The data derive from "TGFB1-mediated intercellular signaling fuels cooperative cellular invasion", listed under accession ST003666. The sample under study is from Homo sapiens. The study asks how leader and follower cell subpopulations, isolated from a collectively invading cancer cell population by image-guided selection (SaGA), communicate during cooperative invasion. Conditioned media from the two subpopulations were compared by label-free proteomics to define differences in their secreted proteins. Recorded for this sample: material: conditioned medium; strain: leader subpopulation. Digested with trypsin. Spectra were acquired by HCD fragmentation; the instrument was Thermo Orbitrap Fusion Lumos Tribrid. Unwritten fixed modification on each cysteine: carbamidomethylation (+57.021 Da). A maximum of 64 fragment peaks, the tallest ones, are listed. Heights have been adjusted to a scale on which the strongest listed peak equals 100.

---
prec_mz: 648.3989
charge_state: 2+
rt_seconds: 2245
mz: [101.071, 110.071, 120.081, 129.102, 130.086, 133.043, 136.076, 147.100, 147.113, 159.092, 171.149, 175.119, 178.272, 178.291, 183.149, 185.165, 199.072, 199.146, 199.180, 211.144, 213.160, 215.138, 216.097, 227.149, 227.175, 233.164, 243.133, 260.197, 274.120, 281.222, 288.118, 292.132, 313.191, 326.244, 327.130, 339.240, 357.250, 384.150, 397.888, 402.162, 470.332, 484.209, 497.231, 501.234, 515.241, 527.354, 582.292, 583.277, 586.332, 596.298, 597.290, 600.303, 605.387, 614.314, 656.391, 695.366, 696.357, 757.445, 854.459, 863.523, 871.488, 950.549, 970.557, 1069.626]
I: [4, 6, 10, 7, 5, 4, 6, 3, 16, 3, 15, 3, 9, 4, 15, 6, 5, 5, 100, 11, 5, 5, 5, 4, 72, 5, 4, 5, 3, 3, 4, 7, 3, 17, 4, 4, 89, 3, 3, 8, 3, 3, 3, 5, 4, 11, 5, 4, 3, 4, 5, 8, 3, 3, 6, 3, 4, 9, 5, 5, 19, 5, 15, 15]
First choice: IIVVNTEGIPIK
Confidence: very high, 99%
Runners-up: none found
Mods: none
Elemental formula: C60H106N14O17
Monoisotopic mass: 1294.7860 Da
Backbone bonds with an ion: 10 of 11
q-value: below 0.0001
Precursor neutral mass: 1294.783 Da
Residues whose order the peaks leave open: none
Peak labels: a2 199.180 | y3 357.250 | b2 227.175 | y8 871.488 | b3 326.244 | y1 147.113 | internal VV-CO 171.149 | internal IP-CO 183.149 | y10 1069.626 | y9 970.557 | y5 527.354 | internal IP 211.144 | y7 757.445 | internal NTEG 402.162 | y1-H2O 129.102 | y6 656.391 | internal IV-CO 185.165 | y2 260.197 | y1-NH3 130.086 | internal IV 213.160 | y8-NH3 854.459 | internal VV 199.146 | internal NT 216.097 | internal TEG 288.118 | y3-H2O 339.240 | y4 470.332